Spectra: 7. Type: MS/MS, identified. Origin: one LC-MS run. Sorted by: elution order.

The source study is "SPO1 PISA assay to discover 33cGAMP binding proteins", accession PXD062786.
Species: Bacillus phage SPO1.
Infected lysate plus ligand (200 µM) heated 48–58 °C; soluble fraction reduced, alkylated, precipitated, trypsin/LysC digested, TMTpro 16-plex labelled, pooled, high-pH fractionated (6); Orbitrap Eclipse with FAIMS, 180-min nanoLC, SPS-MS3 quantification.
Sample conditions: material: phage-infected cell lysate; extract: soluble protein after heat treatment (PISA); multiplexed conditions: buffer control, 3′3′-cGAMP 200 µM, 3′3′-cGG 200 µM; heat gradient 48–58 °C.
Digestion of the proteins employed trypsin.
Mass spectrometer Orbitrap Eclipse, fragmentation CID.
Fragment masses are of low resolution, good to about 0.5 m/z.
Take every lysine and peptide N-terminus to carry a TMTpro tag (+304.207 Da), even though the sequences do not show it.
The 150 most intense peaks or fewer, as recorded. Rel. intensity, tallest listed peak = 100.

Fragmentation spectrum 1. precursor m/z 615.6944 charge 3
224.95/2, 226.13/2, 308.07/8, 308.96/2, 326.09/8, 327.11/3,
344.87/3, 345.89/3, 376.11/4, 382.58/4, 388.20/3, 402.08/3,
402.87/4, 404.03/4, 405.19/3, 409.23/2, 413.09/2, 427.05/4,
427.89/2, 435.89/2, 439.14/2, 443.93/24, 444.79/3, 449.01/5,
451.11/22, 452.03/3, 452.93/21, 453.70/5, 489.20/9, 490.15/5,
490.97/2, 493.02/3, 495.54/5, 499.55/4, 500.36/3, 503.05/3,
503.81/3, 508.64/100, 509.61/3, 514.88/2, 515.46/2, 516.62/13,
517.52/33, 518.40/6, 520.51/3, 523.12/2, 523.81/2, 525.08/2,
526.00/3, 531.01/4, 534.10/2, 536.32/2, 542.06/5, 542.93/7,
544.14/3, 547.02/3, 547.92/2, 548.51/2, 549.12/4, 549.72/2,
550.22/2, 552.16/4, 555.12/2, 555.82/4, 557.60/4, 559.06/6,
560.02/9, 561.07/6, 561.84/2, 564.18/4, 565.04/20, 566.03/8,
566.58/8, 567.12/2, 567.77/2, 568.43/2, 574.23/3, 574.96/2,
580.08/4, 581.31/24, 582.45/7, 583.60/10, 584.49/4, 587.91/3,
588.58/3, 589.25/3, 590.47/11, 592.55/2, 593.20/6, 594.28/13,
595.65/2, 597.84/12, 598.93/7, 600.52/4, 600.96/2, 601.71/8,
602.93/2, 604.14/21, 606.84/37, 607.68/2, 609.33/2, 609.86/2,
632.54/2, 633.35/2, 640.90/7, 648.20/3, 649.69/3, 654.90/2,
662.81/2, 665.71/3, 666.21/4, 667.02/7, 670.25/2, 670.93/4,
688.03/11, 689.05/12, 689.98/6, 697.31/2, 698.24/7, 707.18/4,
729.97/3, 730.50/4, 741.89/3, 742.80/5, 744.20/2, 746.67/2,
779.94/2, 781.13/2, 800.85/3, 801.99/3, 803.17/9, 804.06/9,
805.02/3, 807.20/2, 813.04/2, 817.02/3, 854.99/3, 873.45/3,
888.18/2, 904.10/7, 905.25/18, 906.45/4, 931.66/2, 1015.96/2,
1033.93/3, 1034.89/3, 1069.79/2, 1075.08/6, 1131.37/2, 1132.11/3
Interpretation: AIQISNTFTNK (confidence 0.90)
Chemical formula: C70[13C]14H139N17[15N]4O24 | Precursor error: -2.1 ppm | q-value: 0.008
Ions assigned: 376.11 (b1), 451.11 (y1), 452.03 (y1 isotope), 489.20 (b2), 516.62 (b7^2), 565.04 (y2), 566.03 (y2 isotope), 581.31 (b8-H2O^2), 590.47 (b8^2), 666.21 (y3)

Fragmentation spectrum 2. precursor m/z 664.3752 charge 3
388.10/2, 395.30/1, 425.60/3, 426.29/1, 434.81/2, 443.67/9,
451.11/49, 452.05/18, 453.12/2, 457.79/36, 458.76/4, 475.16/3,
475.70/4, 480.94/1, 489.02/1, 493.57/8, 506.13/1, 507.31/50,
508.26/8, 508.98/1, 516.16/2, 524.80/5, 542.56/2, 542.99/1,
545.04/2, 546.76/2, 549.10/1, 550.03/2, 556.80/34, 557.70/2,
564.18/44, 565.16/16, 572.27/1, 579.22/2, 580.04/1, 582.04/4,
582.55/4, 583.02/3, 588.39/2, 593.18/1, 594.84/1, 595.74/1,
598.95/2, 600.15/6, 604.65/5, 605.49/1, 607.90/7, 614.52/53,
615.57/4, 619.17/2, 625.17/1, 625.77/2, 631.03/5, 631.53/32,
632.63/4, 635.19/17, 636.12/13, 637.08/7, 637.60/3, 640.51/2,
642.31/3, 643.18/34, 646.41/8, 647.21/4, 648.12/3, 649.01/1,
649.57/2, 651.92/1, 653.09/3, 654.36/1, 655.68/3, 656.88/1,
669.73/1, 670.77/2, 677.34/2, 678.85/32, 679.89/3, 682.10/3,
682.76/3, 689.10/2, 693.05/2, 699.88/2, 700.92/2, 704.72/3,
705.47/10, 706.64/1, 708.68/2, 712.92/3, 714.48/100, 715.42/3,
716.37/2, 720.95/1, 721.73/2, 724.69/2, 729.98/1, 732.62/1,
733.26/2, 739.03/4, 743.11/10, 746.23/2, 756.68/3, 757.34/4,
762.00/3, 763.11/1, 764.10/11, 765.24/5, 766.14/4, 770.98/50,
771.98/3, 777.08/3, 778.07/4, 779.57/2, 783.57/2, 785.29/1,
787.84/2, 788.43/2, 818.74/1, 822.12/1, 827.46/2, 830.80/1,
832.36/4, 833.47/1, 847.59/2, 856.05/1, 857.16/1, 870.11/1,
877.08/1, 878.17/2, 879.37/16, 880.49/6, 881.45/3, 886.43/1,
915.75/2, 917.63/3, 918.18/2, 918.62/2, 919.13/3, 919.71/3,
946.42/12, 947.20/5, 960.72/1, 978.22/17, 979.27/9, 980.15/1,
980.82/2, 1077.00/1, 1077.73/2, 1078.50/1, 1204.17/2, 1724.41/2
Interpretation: PM[Oxidation]VEHVVDEALK (confidence 0.90) / EELFGPVVSFMK (confidence 0.05)
More than one sequence is compatible with the scan.
Chemical formula: C76[13C]14H149N17[15N]4O26S | Precursor error: -0.8 ppm
Ions assigned, taking the likeliest candidate: 451.11 (y1), 452.05 (y1 isotope), 457.79 (b5^2), 507.31 (b6^2), 556.80 (b7^2), 564.18 (y2), 565.16 (y2 isotope), 607.90 (y8^2), 614.52 (b8^2), 635.19 (y3), 678.85 (b9^2), 705.47 (b10-H2O^2), 714.48 (b10^2), 721.73 (y10^2), 764.10 (y4), 765.24 (y4 isotope), 770.98 (b11^2), 777.08 (b4), 879.37 (y5), 880.49 (y5 isotope), 978.22 (y6), 979.27 (y6 isotope)

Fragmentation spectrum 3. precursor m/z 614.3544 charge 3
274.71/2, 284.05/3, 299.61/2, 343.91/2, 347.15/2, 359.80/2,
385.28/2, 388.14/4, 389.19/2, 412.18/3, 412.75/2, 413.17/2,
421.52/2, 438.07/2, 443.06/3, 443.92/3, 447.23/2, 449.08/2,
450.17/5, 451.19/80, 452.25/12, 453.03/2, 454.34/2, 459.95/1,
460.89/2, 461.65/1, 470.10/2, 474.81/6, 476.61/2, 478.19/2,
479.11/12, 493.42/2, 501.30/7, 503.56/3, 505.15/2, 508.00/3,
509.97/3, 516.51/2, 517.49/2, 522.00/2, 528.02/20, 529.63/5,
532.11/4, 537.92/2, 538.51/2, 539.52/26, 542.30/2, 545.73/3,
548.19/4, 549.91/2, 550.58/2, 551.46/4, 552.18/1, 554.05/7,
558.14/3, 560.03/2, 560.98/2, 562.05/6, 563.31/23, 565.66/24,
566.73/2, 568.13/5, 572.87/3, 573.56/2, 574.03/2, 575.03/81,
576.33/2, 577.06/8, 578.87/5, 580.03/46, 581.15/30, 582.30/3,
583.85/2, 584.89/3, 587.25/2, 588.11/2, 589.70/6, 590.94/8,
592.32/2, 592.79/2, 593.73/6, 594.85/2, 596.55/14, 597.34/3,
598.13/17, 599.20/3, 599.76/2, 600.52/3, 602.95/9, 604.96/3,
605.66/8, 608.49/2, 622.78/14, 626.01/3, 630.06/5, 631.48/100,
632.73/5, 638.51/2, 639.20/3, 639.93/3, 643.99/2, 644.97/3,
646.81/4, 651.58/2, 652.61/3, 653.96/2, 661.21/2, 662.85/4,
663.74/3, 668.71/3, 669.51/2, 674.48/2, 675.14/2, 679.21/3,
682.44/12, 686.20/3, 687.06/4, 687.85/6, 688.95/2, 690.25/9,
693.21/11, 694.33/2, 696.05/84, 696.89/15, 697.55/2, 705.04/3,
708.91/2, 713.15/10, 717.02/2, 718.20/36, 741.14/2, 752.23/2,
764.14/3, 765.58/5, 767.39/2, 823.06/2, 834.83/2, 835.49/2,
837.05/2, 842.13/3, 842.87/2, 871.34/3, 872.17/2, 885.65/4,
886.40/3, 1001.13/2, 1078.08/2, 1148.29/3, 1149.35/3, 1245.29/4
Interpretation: SLASGDLEAIEK (confidence 0.99)
Chemical formula: C68[13C]14H139N15[15N]4O27 | Precursor error: -1.4 ppm | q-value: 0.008
Ions assigned: 451.19 (y1), 452.25 (y1 isotope), 505.15 (b2), 539.52 (b8^2), 565.66 (b9-H2O^2), 575.03 (b9^2), 576.33 (b3), 580.03 (y2), 622.78 (b10-H2O^2 or b10-NH3^2), 631.48 (b10^2), 693.21 (y3), 694.33 (y3 isotope), 696.05 (b11^2)

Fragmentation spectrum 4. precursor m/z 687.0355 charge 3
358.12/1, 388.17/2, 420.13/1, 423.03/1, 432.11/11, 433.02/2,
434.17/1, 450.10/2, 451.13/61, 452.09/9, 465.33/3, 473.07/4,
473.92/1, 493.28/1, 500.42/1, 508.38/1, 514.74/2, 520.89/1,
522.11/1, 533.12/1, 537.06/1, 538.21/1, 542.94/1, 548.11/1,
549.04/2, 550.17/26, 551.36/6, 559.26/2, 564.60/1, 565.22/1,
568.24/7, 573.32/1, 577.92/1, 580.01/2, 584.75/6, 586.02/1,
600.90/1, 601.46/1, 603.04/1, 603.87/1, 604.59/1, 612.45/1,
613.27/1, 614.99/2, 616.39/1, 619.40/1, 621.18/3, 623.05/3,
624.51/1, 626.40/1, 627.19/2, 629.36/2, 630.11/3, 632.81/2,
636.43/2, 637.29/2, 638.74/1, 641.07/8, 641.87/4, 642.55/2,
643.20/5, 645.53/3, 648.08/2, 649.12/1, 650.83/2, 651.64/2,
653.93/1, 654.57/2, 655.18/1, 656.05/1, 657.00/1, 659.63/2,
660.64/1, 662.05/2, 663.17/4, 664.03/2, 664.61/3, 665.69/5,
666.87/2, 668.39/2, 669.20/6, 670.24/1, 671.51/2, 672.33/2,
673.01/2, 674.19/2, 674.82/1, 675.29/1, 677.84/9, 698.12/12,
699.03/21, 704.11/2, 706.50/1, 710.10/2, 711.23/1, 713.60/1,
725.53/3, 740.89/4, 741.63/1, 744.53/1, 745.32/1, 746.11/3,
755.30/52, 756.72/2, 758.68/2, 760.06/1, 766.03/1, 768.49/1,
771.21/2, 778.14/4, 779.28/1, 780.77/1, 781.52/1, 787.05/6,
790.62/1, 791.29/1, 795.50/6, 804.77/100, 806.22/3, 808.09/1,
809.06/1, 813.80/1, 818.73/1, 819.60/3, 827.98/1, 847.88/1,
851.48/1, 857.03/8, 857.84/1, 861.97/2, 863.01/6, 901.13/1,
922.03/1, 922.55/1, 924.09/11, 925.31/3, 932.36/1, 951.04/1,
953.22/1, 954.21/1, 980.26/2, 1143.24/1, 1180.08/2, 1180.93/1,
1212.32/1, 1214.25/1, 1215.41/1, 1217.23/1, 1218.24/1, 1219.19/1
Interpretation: EDVM[Oxidation]EPM[Oxidation]IDLVK (confidence 0.99)
Chemical formula: C77[13C]14H153N15[15N]4O29S2 | Precursor error: -1.3 ppm | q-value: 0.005
Ions assigned: 451.13 (y1), 452.09 (y1 isotope), 549.04 (b2), 550.17 (y2), 551.36 (y2 isotope), 568.24 (y7^2), 648.08 (b3), 663.17 (y3), 699.03 (b9^2), 755.30 (b10^2), 804.77 (b11^2), 924.09 (b5)

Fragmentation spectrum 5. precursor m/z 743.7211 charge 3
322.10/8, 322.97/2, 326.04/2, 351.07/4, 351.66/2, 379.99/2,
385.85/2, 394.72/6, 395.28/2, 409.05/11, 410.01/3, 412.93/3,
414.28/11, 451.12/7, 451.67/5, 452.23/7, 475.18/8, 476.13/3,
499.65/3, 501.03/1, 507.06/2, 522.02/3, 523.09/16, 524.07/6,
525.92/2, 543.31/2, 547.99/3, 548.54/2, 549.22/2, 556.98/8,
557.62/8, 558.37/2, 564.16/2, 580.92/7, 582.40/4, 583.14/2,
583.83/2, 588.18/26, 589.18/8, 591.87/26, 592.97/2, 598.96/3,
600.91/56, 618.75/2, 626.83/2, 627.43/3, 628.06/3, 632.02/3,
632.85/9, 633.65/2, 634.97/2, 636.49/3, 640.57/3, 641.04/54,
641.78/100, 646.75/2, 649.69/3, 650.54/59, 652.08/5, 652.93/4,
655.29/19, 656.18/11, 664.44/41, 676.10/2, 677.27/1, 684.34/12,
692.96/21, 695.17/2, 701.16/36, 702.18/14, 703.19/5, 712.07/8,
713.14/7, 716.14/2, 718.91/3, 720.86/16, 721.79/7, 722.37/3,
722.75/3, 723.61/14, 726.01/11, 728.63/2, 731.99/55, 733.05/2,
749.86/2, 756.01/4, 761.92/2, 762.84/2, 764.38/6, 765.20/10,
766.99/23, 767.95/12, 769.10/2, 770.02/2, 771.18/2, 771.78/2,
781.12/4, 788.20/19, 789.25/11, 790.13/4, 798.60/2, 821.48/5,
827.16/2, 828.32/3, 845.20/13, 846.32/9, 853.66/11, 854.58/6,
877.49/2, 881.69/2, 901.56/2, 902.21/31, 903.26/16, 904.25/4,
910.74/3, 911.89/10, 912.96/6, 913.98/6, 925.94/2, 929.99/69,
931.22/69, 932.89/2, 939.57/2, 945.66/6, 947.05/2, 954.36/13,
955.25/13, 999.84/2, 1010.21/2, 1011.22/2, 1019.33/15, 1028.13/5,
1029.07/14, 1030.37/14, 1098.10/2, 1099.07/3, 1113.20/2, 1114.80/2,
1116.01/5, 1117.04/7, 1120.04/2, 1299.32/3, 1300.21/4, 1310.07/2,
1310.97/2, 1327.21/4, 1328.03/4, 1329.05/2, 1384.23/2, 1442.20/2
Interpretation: GIILSGGPNSVYDENSFR (confidence 0.99)
Chemical formula: C92[13C]7H154N24[15N]2O32 | Precursor error: +0.7 ppm | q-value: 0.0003
Ions assigned: 322.10 (y2), 409.05 (y3), 410.01 (y3 isotope), 523.09 (y4), 524.07 (y4 isotope), 588.18 (b3), 589.18 (b3 isotope), 600.91 (b10^2), 641.04 (b11-H2O^2), 650.54 (b11^2), 652.08 (y5), 664.44 (y11^2), 692.96 (y12^2), 701.16 (b4), 702.18 (b4 isotope), 712.07 (y13-H2O^2), 720.86 (y13^2), 731.99 (b12^2), 765.20 (y14^2), 766.99 (y6), 767.95 (y6 isotope), 788.20 (b5), 845.20 (b6), 846.32 (b6 isotope), 853.66 (b14^2), 902.21 (b7), 903.26 (b7 isotope), 929.99 (y7), 954.36 (b16^2), 1029.07 (y8), 1299.32 (b11), 1327.21 (y11)

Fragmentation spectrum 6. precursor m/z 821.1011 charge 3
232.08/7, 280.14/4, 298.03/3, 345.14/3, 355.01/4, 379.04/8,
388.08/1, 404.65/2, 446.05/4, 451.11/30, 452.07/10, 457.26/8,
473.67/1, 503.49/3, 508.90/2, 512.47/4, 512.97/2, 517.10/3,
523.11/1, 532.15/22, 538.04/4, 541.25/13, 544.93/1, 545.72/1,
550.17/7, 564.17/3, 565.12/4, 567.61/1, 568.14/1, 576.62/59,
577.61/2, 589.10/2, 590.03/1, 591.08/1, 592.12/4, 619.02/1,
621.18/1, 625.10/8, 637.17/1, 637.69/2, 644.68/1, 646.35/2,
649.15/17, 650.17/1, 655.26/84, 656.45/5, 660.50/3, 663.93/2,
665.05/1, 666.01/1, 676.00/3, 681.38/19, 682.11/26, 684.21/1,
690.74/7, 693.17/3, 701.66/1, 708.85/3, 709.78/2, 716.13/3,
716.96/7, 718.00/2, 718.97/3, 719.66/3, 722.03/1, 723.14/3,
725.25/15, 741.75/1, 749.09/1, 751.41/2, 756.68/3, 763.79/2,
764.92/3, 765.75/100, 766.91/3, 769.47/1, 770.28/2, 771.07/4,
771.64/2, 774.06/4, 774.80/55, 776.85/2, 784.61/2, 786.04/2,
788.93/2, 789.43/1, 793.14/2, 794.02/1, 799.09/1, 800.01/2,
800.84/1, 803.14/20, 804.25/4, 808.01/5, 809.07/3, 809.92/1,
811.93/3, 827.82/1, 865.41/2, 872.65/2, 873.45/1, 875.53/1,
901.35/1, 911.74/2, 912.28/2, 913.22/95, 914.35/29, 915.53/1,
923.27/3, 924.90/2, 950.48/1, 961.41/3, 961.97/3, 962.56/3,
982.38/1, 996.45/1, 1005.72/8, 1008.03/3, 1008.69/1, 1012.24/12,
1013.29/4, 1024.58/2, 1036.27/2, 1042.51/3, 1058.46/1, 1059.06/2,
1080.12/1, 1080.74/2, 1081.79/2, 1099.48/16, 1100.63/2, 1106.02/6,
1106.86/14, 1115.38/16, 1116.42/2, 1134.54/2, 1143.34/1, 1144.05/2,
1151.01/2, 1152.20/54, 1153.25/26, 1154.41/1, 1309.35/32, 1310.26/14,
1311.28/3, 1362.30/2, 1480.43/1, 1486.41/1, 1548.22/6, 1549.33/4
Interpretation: GM[Oxidation]EAVDTGAPISVPVGDVTLGR (confidence 0.99)
Chemical formula: C99[13C]7H178N26[15N]2O36S | Precursor error: -1.6 ppm | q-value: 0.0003
Ions assigned: 345.14 (y3), 446.05 (y4), 541.25 (y11-H2O^2 or b8^2), 550.17 (y11^2), 576.62 (b9^2), 625.10 (b10^2), 655.26 (y13^2), 690.74 (y14^2), 716.96 (y7), 718.00 (y7 isotope), 725.25 (b12^2), 765.75 (b13-H2O^2), 774.80 (b13^2), 808.01 (b5), 809.07 (b5 isotope), 872.65 (b15^2), 913.22 (y9), 914.35 (y9 isotope), 923.27 (b6), 1012.24 (y10), 1013.29 (y10 isotope), 1099.48 (y11), 1100.63 (y11 isotope), 1106.86 (b20-H2O^2 or b20-NH3^2), 1115.38 (b20^2), 1144.05 (b21^2), 1152.20 (b9), 1153.25 (b9 isotope), 1309.35 (y13), 1310.26 (y13 isotope)

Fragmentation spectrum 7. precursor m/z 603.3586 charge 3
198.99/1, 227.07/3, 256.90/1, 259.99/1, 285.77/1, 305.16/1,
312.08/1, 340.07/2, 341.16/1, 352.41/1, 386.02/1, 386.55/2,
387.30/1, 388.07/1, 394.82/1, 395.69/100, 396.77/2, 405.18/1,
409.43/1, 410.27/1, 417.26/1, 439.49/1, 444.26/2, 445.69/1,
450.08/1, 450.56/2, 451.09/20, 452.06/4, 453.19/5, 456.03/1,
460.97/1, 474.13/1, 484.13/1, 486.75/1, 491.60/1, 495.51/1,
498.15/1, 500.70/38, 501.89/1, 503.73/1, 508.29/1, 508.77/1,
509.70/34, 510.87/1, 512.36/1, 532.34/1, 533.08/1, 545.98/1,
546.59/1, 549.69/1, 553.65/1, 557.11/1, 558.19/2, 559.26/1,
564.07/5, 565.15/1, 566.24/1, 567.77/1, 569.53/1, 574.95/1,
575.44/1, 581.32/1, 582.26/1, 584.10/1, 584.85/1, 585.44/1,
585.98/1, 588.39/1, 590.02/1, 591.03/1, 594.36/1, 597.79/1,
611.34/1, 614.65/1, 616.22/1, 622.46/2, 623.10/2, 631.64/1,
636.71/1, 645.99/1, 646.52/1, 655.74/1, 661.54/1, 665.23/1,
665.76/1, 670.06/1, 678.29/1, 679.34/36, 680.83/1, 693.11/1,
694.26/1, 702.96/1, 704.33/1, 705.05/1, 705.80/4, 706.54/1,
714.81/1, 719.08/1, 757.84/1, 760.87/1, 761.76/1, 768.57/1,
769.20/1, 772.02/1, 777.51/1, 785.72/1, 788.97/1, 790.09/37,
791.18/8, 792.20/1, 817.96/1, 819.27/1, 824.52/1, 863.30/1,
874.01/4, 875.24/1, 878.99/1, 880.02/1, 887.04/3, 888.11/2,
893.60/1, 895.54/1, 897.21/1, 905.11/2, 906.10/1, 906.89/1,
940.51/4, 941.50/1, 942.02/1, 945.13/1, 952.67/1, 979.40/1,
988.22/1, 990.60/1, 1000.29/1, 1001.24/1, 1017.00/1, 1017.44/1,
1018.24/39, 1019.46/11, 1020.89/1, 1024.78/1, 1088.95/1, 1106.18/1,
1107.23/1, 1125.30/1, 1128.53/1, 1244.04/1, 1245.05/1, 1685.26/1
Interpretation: EVLGDSLPELK (confidence 0.99)
Chemical formula: C69[13C]14H140N14[15N]4O25 | Precursor error: -2.7 ppm | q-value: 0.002
Ions assigned: 395.69 (y4^2), 444.26 (b6-H2O^2), 451.09 (y1), 453.19 (b6^2), 500.70 (b7-H2O^2), 509.70 (b7^2), 564.07 (y2), 565.15 (y2 isotope), 622.46 (b9^2), 679.34 (b10^2), 790.09 (y4), 791.18 (y4 isotope), 887.04 (b6-H2O), 888.11 (b6-H2O isotope), 905.11 (b6), 906.10 (b6 isotope), 1018.24 (b7)